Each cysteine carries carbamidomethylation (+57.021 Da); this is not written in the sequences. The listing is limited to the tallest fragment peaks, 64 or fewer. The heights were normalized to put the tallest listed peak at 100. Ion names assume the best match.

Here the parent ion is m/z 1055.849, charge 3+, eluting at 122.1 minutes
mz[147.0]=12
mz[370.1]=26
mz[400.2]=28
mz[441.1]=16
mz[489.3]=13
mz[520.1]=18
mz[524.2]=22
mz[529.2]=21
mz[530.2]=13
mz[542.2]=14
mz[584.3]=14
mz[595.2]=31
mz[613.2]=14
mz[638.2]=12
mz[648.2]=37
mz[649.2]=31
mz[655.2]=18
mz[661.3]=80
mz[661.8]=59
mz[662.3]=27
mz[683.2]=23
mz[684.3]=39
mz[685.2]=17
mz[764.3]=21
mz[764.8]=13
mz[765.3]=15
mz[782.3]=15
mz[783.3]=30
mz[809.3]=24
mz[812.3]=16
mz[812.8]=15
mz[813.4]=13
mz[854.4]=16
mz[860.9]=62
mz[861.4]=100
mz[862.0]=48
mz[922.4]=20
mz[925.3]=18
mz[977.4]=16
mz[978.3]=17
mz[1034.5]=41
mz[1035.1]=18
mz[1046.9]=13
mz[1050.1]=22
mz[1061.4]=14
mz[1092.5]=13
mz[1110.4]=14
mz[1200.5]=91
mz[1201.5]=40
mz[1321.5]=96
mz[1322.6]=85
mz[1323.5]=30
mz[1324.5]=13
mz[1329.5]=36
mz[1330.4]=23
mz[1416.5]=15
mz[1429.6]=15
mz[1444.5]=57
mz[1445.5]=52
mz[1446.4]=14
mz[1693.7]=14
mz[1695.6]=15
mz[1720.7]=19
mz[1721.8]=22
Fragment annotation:
524.2: y4
809.3: y7 +VAD
922.4: y8 +L
1092.5: y10 +AV
764.3: y14^2
812.8: y15^2 +P
1721.8: y16 +P
861.4: y16^2
529.2: b7
1444.5: b17
1321.5: b29^2
683.2: b10-17
783.3: b11-18
1050.1: p-18^3
1445.5: b17 iso1
Potential peptides: {"RGGGGSGGGGTQGAEEEPPPPLQAVLVADSFN(deam)R": "80%"}

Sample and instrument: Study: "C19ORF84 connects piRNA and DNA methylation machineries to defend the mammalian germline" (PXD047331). The sample was obtained from Mus musculus. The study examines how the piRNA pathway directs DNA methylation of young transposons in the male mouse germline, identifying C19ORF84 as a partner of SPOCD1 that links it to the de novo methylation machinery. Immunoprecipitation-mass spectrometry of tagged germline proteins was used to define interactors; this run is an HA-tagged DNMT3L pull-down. Proteolysis was carried out with trypsin. How were the spectra acquired? On Orbitrap Fusion Lumos, using HCD. The fragment scans are low resolution (about ±0.5 m/z).